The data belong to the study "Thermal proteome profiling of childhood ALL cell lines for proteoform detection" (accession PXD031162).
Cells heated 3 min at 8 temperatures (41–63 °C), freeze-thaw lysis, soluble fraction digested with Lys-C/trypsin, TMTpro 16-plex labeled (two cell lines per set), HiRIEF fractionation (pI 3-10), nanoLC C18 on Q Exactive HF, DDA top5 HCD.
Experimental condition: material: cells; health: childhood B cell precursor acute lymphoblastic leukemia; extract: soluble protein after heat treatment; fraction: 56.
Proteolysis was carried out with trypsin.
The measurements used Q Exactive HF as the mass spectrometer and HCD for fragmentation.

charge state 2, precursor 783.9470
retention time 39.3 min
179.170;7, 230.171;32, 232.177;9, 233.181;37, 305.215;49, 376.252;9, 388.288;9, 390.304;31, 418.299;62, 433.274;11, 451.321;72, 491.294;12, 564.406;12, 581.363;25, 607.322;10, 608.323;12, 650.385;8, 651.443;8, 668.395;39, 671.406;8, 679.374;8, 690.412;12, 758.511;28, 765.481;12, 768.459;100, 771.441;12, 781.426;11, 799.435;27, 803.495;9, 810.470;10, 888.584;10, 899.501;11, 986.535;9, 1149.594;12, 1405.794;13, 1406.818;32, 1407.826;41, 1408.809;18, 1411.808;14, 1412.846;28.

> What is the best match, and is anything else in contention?
[+304.2071]-IYSMPGYK[+304.2071]
Certainty: 0.99
Could also be: none

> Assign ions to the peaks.
cleaved tag (305.22) | a1 (390.30) | b1 (418.30) | y1 (451.32) | b2 (581.36) | b3-H2O (650.39) | b3 (668.40) | y3 (671.41) | y4 (768.46) | a4 (771.44) | b4-H2O (781.43) | b4 (799.44) | y5 (899.50) | y6 (986.54) | y7 (1149.59)

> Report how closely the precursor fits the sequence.
Using the theoretical m/z of 783.9459, one obtains an error of +1.4 ppm.

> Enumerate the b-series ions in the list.
b1, b2, b3 and b4.

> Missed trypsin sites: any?
None.

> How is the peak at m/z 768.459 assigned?
The peak at m/z 768.459 is assigned to y4, which represents the last 4 residues (PGYK), charge 1+.